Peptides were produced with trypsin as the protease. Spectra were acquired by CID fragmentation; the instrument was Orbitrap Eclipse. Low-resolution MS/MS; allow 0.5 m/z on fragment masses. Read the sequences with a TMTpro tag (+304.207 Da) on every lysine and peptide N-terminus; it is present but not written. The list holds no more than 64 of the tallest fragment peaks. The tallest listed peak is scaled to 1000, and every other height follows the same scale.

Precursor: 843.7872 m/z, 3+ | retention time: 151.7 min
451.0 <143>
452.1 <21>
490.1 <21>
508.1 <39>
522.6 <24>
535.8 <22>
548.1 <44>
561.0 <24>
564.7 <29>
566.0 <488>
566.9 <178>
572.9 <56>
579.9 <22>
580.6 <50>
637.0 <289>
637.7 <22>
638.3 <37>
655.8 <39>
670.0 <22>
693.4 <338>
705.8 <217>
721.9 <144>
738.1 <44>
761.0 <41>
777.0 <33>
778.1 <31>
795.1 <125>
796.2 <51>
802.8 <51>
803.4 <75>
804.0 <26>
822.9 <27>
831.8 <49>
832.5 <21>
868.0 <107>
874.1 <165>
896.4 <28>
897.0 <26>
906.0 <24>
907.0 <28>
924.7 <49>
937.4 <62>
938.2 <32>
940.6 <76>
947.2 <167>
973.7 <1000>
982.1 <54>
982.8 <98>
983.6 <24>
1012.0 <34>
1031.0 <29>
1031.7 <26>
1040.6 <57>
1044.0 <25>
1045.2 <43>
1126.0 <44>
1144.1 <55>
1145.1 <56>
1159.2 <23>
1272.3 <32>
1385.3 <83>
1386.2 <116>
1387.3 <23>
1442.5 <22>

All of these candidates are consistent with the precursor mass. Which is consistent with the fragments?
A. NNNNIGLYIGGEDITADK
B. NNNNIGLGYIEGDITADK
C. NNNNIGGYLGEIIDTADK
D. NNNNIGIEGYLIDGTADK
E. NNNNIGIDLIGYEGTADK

NNNNIGIDLIGYEGTADK, candidate E.

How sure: secure, 99%
Peak assignments:
* 973.7 = b16-H2O++
* 566.0 = y2
* 693.4 = b10++
* 637.0 = y3
* 566.9 = y2 13C
* 947.2 = b15++
* 874.1 = b5
* 721.9 = b11++
* 451.0 = y1
* 795.1 = y5
* 868.0 = b13++
* 982.8 = b16++
* 1385.3 = b10
* 1144.1 = y8
* 796.2 = y5 13C
* 738.1 = y4
* 548.1 = y2-H2O
* 761.0 = b4
* 1272.3 = b9
* 1159.2 = b8
* 1442.5 = b11
* 452.1 = y1 13C